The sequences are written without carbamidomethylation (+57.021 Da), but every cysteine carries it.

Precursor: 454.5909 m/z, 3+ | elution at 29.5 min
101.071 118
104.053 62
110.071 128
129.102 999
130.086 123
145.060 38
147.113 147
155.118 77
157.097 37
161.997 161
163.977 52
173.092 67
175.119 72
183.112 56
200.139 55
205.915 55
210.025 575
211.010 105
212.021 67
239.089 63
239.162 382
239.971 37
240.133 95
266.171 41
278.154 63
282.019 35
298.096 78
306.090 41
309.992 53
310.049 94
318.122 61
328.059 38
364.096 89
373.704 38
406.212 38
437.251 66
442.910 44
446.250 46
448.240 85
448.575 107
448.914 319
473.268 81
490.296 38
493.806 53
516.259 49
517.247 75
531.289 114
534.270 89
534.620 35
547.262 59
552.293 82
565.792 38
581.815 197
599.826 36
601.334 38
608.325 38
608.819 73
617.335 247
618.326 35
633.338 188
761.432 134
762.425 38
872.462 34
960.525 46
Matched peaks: 147.113 [y1 +K]; 278.154 [y2 +M]; 406.212 [y3 +Q]; 534.270 [y4 +Q]; 633.338 [y5 +V]; 761.432 [y6 +K]; 960.525 [y8 +AQ]; 531.289 [y9++ +T]; 581.815 [y10++ +T]; 617.335 [y11++ +A]; 200.139 [b2 +KA]; 473.268 [b5 +TTA]; 601.334 [b6 +Q]; 608.325 [b11++]; 129.102 [y1-H2O]; 130.086 [y1-NH3]; 516.259 [y4-H2O]; 517.247 [y4-NH3]; 872.462 [y7-NH3]; 608.819 [y11-NH3++]; 183.112 [b2-NH3]; 448.914 [prec-NH3+++]; 101.071 [immonium Q]; 104.053 [immonium M]
Leading candidate: KATTAQKVQQMK, probability 99%
Mass error: +0.9 ppm
Bond coverage: 11 of 11
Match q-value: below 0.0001

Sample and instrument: Species in the dataset: Homo sapiens and Mus musculus. For digestion, trypsin was used. Instrument: Q Exactive.